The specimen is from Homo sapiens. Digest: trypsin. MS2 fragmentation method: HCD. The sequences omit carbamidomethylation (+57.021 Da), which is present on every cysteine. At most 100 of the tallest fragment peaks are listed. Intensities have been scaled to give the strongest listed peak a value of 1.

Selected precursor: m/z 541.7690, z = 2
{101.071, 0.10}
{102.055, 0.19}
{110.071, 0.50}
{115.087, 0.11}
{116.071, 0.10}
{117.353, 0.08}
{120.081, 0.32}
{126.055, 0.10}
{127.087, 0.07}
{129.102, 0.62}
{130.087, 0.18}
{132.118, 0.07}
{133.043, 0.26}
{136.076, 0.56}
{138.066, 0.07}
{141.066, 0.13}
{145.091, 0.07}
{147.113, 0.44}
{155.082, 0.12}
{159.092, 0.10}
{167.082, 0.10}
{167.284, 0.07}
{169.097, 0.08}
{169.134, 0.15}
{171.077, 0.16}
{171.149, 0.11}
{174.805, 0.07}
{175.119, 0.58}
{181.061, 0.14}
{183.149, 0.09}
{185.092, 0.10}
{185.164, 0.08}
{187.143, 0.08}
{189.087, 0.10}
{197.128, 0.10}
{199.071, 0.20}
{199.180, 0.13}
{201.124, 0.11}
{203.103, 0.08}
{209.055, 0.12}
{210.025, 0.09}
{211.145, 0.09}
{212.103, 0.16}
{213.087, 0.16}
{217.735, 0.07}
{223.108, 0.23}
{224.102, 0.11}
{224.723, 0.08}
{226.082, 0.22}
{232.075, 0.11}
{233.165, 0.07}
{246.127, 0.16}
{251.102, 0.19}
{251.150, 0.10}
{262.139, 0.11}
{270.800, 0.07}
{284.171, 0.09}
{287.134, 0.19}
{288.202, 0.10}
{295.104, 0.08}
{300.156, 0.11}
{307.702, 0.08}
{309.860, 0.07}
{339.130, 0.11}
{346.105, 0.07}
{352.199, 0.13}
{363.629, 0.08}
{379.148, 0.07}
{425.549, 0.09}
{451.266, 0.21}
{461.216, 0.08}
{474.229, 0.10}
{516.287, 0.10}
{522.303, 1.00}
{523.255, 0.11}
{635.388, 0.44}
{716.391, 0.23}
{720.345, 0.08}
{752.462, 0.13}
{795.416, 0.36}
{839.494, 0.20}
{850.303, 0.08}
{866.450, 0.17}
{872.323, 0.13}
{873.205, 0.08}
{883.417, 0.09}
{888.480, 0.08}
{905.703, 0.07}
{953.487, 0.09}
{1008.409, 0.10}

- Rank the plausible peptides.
  1) ESACIAYIR (0.99)

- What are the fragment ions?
  y1 175.119
y2 288.202
y3 451.266
y4 522.303
y5 635.388
y6 795.416
y7 866.450
y8 953.487
b2-H2O 199.071
a1 102.055
a2 189.087
immonium C(cam) 133.043
immonium Y 136.076

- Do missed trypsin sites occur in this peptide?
  None present.

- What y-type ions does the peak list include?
  y1, y2, y3, y4, y5, y6, y7 and y8.

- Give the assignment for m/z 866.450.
  The ion y7 accounts for m/z 866.450: the last 7 residues (ACIAYIR), charge 1+.

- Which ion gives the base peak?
  The peak at m/z 522.303 belongs to y4, i.e. the last 4 residues (AYIR), charge 1+.